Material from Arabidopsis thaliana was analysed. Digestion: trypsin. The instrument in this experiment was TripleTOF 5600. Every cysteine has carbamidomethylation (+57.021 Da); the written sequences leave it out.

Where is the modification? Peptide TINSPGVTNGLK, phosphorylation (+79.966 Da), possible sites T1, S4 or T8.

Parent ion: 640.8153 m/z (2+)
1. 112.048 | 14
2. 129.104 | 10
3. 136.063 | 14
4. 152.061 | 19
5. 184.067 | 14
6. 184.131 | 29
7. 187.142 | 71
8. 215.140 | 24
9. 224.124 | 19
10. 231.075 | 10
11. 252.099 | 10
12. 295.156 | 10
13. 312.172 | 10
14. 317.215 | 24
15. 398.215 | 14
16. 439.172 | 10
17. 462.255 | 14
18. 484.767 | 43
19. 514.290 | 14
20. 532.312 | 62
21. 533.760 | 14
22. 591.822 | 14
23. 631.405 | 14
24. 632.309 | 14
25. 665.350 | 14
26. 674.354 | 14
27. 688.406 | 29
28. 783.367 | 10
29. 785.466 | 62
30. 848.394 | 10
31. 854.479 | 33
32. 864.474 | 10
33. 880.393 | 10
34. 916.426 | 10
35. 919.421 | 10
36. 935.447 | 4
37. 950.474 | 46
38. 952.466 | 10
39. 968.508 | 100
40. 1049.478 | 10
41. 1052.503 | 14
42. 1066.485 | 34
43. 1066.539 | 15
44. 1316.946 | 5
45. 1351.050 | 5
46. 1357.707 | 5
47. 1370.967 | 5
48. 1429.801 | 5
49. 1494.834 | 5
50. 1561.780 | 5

What is seen for b2 at 215.140, y10²⁺ at 533.760 and y10 at 1066.485 fits S4 and does not fit T1. It is S4, and not T8, that fits y5 at 532.312, y7 at 688.406 and y8 at 785.466. The modification is placed on S4, which gives TINS[+79.9663]PGVTNGLK.

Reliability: near certain, 99%
Fragment assignments:
  129.104 y1-H2O
  187.142 a2
  215.140 b2
  317.215 y3
  484.767 y10-H3PO4²⁺
  514.290 y5-H2O
  532.312 y5
  533.760 y10²⁺
  591.822 p-H3PO4²⁺
  632.309 p-NH3²⁺
  688.406 y7
  785.466 y8
  854.479 y9-H3PO4
  935.447 y9-NH3
  952.466 y9
  968.508 y10-H3PO4
  1049.478 y10-NH3
  1066.485 y10